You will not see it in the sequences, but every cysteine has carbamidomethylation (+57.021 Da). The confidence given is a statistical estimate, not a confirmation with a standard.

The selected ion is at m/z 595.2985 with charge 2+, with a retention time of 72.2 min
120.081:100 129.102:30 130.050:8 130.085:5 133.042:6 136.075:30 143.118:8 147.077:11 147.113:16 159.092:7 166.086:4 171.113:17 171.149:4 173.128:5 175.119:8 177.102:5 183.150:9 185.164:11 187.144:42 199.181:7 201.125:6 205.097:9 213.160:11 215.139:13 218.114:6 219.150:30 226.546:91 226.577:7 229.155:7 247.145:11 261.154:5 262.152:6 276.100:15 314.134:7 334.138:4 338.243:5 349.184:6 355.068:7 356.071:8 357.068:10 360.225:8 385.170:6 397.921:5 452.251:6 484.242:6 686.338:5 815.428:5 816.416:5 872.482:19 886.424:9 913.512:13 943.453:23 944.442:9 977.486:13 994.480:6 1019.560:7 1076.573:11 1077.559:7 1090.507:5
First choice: VFGAESFSFAK
Confidence: 0.99
Mods: none | Molecular formula: C57H80N12O16 | Precursor mass error: +0.8 ppm | Intensity explained: 32% | Bonds covered: 6 of 10 | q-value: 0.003 | Protein: DUF4895 domain-containing protein (CBS1_06815, A0AAE5XB88) | Position in protein: 146-156 | Neutral mass: 1188.582 Da
Peaks accounted for: imm F = 120.081, y1-H2O = 129.102, y1-NH3 = 130.085, y1 = 147.113, y2-NH3 = 201.125, a2 = 219.150, b2 = 247.145, y4 = 452.251, y6 = 686.338, y8 = 886.424, y9 = 943.453, y10 = 1090.507

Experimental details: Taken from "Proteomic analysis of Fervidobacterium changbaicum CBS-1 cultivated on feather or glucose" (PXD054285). The sample is from Fervidobacterium changbaicum. Sample details: strain: CBS-1; genome: CP026721. Digestion protease: trypsin. Acquired on Orbitrap Exploris 480.